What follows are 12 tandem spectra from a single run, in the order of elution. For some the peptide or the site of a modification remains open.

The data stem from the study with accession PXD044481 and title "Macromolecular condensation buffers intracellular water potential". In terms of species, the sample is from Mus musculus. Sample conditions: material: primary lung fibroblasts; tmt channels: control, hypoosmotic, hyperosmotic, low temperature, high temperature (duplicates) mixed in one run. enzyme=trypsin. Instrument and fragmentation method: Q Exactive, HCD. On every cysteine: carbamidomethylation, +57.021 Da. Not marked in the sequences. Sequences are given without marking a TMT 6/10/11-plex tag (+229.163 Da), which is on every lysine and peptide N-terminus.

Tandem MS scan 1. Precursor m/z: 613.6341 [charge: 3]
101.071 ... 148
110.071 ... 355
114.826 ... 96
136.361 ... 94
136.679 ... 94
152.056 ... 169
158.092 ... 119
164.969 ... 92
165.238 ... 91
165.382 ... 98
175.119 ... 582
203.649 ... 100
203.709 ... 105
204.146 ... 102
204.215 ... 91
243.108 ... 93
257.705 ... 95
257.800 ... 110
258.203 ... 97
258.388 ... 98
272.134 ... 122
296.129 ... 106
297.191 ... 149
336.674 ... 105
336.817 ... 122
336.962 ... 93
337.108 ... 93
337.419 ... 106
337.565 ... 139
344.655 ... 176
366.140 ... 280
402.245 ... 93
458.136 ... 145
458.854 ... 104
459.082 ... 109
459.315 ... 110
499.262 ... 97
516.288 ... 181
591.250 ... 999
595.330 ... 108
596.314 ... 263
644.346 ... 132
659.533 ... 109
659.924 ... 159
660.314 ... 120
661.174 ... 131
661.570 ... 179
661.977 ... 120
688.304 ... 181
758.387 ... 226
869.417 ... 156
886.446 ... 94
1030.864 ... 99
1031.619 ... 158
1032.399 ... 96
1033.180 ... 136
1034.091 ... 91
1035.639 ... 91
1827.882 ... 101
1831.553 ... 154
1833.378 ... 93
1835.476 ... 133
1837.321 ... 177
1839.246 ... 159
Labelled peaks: no ion series assigned
Shortlist: not identified

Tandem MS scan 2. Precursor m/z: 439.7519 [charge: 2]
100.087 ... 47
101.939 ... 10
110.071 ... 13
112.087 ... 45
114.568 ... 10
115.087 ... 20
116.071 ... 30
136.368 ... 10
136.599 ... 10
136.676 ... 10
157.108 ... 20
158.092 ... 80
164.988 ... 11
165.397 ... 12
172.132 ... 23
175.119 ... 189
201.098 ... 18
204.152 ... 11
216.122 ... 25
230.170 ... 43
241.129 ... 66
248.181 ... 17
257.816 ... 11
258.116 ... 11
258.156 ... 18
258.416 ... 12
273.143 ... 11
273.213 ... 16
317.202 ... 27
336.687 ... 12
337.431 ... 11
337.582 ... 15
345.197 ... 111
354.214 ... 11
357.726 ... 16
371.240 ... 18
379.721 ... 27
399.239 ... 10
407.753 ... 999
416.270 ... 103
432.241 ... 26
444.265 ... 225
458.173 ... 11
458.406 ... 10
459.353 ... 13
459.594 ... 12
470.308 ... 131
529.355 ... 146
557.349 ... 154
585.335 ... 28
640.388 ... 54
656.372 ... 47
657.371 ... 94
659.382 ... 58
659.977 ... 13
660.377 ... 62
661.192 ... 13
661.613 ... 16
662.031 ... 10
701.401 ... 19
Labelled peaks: no ion series assigned
Shortlist: unidentified

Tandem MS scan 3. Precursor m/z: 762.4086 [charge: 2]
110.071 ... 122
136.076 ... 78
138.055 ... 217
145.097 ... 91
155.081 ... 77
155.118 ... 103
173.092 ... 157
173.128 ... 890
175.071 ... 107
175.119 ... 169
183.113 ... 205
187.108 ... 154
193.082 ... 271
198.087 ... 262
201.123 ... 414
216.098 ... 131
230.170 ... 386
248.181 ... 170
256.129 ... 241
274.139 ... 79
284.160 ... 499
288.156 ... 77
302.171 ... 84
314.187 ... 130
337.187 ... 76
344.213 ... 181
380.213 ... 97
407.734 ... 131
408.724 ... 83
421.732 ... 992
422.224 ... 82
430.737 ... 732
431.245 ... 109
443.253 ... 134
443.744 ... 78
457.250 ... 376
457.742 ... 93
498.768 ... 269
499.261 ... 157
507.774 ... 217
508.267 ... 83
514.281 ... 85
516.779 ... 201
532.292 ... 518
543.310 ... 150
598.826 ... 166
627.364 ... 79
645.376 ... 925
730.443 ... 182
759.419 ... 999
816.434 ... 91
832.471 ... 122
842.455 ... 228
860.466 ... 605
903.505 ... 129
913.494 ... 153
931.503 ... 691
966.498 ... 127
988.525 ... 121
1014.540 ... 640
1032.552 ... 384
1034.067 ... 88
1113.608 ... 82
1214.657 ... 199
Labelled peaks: y2 at 193.08; b1 at 344.21; b2 at 431.25; b3 at 532.29; b4 at 645.38; b5 at 759.42; b6 at 860.47; b7 at 931.50; b8 at 1032.55; y2-H2O at 175.07; y3-H2O at 274.14; b3-H2O at 514.28; b4-H2O at 627.36; b6-H2O at 842.46; b7-H2O at 913.49; b8-H2O at 1014.54; b9-H2O at 1113.61; b10-H2O at 1214.66; a6 at 832.47; a7 at 903.51; int. STL-H2O at 284.16; int. TVS at 288.16; int. STL at 302.17; tag ion at 230.17
Shortlist:
1. NSTLNTATVTVSS [high]
Formula: C60[13C]4H111N16[15N]O25 | Mass error: -1.0 ppm | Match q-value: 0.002 | Protein: Nuclear receptor-binding protein (Nrbp1, Q99J45)

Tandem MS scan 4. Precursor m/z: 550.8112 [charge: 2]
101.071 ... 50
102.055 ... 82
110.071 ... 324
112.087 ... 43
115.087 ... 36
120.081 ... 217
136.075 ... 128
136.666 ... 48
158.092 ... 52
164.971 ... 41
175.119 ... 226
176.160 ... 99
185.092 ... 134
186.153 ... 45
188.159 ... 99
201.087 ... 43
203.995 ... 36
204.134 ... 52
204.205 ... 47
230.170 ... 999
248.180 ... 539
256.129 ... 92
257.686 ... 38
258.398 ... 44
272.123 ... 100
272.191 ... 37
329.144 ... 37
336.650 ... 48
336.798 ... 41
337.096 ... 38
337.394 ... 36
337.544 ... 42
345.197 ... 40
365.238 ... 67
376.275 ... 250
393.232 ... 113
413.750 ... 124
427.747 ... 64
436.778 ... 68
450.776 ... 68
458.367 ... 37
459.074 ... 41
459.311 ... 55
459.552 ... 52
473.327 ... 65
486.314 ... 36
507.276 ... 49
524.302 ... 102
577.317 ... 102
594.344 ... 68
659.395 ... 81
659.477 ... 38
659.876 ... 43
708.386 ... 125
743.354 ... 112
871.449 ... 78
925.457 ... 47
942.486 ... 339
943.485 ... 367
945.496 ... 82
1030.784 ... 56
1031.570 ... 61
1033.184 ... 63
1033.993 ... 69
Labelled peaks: no ion series assigned
Shortlist: no confident match

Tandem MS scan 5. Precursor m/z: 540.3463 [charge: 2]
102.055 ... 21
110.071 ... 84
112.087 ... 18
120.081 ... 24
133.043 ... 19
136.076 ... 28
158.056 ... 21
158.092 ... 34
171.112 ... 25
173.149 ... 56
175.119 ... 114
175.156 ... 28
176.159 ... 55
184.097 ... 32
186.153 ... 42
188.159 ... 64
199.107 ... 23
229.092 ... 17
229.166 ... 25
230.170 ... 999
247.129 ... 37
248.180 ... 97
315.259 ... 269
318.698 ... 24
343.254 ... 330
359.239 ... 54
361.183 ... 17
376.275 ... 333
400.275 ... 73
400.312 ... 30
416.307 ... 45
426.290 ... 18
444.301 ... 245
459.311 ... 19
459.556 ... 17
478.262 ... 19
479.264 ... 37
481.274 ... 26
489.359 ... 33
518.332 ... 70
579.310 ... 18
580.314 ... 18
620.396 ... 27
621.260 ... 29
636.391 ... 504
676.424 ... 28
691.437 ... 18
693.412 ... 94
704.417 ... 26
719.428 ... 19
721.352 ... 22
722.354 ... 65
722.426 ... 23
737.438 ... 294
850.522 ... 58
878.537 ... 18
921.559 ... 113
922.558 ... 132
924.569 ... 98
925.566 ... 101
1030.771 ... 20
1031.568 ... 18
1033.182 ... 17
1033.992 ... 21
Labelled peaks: no ion series assigned
Shortlist: none found

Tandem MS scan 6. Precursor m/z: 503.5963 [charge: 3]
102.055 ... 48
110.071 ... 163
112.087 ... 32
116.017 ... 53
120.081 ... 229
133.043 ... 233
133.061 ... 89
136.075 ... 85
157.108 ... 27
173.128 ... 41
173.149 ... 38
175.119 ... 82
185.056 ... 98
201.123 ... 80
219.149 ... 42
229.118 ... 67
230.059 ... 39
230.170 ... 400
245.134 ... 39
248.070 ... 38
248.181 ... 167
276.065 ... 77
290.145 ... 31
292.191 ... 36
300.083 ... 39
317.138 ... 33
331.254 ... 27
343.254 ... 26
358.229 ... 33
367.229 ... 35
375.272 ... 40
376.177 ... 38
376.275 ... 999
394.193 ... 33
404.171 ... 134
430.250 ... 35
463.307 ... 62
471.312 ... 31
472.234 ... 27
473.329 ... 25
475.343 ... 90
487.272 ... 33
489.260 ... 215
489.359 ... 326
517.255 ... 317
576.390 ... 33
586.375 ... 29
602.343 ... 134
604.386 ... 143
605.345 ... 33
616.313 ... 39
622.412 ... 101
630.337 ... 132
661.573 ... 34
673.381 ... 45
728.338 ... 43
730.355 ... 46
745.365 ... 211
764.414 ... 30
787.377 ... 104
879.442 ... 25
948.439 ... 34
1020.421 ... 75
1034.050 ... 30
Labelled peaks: no ion series assigned
Shortlist: no confident match

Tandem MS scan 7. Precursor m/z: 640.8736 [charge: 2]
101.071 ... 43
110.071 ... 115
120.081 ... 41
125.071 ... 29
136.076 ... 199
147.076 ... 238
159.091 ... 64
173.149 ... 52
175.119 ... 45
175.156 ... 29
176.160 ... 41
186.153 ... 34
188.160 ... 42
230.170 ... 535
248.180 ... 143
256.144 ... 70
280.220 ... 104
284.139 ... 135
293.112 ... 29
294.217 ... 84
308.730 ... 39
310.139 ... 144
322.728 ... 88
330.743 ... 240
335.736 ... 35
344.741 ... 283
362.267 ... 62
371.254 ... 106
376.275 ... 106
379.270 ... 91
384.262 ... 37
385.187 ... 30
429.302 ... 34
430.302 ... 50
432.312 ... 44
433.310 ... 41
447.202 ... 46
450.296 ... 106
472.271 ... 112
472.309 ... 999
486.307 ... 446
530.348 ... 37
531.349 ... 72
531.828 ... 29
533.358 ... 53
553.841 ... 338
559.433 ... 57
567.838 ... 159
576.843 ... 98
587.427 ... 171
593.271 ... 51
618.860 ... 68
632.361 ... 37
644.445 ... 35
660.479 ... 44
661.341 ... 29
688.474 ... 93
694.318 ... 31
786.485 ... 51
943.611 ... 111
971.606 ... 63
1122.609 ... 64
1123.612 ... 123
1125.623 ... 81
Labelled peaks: no ion series assigned
Shortlist: unassigned

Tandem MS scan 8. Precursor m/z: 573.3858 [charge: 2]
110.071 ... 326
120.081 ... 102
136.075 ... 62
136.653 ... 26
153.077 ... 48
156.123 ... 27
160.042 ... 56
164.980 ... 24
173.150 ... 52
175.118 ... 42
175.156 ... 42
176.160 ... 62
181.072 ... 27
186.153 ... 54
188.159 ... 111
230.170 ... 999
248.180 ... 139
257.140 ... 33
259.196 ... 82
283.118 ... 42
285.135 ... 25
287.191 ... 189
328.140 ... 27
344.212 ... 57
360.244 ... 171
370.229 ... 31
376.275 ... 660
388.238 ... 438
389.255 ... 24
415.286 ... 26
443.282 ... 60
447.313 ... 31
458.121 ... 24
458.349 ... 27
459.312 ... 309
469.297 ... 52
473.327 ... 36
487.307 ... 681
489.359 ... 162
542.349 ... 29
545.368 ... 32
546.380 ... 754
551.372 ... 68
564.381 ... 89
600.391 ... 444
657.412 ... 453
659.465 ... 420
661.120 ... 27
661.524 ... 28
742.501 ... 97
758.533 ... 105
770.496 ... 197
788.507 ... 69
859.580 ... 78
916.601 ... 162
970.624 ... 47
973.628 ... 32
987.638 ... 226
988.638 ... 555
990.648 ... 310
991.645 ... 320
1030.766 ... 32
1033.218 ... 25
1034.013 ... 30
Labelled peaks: y1 at 376.28; y2 at 489.36; y3 at 546.38; y4 at 659.47; y5 at 758.53; y6 at 859.58; b1 at 287.19; b2 at 388.24; b3 at 487.31; b4 at 600.39; b5 at 657.41; b6 at 770.50; b2-H2O at 370.23; b3-H2O at 469.30; a1 at 259.20; a2 at 360.24; a3 at 459.31; a6 at 742.50; p-H2O++ at 564.38; tag ion at 230.17
Shortlist:
1. GTVIGIK [low]
2. GTVLGIK [low]
The sequence fits with Ile and with Leu.

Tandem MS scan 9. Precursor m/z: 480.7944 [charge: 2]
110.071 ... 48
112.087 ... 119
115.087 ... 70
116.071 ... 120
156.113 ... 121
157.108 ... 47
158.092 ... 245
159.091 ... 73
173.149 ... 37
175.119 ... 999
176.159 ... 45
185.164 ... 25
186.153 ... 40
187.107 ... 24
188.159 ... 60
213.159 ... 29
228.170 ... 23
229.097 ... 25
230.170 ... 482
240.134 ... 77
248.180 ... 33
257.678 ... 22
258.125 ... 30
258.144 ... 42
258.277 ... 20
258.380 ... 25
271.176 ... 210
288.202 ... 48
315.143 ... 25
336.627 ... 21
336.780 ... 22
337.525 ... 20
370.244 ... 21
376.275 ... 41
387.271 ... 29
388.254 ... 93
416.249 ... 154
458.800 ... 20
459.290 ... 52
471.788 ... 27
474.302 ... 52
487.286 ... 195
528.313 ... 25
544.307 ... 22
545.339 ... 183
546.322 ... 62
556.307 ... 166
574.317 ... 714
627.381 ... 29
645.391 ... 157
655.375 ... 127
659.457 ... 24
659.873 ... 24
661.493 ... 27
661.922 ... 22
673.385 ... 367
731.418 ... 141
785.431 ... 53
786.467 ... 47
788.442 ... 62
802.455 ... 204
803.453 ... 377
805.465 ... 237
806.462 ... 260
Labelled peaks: no ion series assigned
Shortlist: no reliable match

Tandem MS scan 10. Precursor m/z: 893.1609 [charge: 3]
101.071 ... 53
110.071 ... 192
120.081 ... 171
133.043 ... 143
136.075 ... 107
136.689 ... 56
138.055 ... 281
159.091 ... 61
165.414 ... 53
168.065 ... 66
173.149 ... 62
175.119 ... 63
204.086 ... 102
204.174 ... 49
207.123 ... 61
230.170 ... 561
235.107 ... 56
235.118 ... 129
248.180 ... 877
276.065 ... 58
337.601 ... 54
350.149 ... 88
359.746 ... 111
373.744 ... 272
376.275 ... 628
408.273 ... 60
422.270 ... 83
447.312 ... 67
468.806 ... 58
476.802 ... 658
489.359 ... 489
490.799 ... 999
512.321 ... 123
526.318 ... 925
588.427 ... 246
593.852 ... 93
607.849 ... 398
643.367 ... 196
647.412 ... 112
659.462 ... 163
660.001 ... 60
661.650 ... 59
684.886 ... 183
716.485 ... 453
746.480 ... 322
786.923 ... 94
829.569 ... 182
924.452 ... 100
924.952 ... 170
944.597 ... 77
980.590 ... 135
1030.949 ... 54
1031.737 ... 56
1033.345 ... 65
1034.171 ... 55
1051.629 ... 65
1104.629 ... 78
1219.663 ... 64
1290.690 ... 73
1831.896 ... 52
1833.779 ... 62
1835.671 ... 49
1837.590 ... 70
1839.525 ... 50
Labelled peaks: no ion series assigned
Shortlist: no peptide assigned

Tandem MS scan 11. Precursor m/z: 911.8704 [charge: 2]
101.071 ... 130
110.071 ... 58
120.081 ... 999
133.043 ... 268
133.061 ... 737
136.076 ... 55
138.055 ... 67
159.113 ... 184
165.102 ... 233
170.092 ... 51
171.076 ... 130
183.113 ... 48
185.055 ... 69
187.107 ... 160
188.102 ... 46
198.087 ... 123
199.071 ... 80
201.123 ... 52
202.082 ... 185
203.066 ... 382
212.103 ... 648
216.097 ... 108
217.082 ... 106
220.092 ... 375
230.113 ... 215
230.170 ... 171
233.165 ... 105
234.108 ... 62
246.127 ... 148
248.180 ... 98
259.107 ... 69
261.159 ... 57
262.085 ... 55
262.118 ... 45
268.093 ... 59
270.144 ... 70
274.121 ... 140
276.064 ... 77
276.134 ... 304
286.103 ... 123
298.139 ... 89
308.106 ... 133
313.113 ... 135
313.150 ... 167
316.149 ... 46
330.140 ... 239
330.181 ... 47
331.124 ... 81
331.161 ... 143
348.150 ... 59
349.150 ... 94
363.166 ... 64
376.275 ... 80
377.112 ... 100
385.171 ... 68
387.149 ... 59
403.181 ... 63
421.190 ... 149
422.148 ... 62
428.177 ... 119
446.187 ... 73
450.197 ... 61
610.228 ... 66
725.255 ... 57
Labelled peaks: no ion series assigned
Shortlist: no confident match

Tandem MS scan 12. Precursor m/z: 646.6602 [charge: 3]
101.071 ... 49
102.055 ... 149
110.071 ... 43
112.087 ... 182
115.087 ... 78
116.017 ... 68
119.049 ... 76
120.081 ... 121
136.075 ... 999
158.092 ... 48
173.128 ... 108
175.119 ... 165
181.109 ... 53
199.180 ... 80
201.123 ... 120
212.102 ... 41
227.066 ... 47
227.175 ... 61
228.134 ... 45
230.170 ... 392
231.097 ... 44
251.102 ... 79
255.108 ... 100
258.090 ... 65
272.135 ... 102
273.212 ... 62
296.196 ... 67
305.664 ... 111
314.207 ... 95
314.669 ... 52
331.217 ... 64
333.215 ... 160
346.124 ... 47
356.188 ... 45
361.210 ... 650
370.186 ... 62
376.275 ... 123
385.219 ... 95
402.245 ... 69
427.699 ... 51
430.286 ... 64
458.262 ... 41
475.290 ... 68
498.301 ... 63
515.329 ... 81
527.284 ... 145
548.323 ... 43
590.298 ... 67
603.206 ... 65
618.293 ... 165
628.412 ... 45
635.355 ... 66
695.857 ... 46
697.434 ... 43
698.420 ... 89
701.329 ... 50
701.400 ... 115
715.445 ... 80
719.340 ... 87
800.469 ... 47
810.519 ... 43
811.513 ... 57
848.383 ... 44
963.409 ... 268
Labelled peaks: no ion series assigned
Shortlist: not identified